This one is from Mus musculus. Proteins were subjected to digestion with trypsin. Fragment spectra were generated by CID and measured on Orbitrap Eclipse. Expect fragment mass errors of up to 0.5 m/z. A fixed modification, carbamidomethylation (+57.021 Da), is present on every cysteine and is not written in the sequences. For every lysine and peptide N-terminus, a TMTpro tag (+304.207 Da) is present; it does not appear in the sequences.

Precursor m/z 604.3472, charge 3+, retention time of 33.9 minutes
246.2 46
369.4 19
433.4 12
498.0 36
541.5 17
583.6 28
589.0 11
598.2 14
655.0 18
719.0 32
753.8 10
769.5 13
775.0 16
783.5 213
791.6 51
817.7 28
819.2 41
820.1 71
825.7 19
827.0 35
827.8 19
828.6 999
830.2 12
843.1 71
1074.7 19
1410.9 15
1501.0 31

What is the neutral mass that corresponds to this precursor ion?
1810.020 Da, i.e. (m/z − 1.00728) × 3.

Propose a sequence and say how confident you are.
{"KQESLNQEAR": 0.99}

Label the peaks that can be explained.
246.2 → y2
817.7 → y7
1074.7 → y9
498.0 → b3++
719.0 → b7++
783.5 → b8++
819.2 → b9++